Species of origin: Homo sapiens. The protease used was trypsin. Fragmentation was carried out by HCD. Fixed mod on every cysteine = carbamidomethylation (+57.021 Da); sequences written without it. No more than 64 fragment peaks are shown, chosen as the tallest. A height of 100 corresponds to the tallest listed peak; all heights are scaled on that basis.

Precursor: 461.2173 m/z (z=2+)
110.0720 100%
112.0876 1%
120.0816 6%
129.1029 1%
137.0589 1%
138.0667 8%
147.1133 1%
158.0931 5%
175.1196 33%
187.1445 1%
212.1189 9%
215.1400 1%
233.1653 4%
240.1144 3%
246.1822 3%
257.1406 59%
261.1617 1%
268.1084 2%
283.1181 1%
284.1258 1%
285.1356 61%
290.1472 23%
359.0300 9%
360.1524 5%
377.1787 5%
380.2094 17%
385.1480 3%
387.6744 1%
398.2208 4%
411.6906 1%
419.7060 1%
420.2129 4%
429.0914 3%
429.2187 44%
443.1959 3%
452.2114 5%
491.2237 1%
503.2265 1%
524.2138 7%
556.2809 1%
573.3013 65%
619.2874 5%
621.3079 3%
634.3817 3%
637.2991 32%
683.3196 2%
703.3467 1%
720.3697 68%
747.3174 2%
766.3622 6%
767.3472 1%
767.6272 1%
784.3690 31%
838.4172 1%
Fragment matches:
y1: 175.12
y2: 290.15
y3: 377.18
y4: 524.21
y5: 637.30
y6: 784.37
b2: 285.14
b3: 398.22
b6: 747.32
y1-NH3: 158.09
y3-NH3: 360.15
y5-CH4SO: 573.30
y5-H2O: 619.29
y6-CH4SO: 720.37
y6-H2O: 766.36
y6-NH3: 767.35
b3-H2O: 380.21
b6-CH4SO: 683.32
a2: 257.14
p-CH4SO++: 429.22
p-H2O++: 452.21
int. FL-CO: 233.17
int. FL: 261.16
imm(H): 110.07
imm(R-NH3): 112.09
imm(F): 120.08
Ranked matches:
* HFLM(+15.99)SDR (confidence 0.99)
Mods: oxidation on M4
Elemental formula: C39H60N12O12S
Monoisotopic mass: 920.4174 Da
Mass error: +2.8 ppm
Backbone bonds with an ion: 6 of 6
Observed mass: 920.420 Da